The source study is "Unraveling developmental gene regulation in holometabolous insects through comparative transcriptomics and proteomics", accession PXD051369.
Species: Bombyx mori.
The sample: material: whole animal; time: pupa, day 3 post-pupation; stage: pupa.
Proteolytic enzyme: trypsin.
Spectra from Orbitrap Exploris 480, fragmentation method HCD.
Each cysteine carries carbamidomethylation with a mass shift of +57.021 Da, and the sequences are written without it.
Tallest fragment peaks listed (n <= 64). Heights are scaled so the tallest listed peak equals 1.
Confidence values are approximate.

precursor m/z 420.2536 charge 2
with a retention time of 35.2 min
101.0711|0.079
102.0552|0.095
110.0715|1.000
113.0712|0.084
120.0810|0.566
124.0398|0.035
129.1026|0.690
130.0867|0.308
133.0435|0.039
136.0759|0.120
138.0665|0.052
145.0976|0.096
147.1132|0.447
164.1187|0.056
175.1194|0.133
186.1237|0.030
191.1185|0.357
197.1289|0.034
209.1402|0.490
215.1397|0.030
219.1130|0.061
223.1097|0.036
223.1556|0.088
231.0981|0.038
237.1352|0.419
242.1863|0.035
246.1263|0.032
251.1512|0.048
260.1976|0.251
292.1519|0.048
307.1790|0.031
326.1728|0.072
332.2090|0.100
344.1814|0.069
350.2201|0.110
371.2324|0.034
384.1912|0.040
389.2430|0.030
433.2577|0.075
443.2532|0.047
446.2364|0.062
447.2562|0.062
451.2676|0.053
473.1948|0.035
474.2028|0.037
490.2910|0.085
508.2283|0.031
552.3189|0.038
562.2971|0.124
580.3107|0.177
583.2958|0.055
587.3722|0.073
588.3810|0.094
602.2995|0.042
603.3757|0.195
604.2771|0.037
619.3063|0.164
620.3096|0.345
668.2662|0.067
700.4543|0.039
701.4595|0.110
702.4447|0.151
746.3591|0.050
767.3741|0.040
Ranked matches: {"HVITELK": "very high, 99%"}
Elemental formula: C38H66N10O11
Monoisotopic mass: 838.4913 Da
Matched intensity: 61%
From protein: GB1/RHD3-type G domain-containing protein (101737960, A0A8R2ANI8)
Position in protein: 501-507
Precursor neutral mass: 838.493 Da
Assigned peaks: 102.0552 immonium E | 110.0715 immonium H | 129.1026 y1-18 | 130.0867 y1-17 | 147.1132 y1 | 197.1289 int. IT-18 | 209.1402 a2 | 215.1397 int. IT | 231.0981 int. TE | 237.1352 b2 | 242.1863 y2-18 | 260.1976 y2 | 326.1728 int. ITE-18 | 332.2090 b3-18 | 344.1814 int. ITE | 350.2201 b3 | 371.2324 y3-18 | 389.2430 y3 | 433.2577 b4-18 | 443.2532 int. VITE | 451.2676 b4 | 490.2910 y4 | 552.3189 a5 | 562.2971 b5-18 | 580.3107 b5 | 603.3757 y5 | 702.4447 y6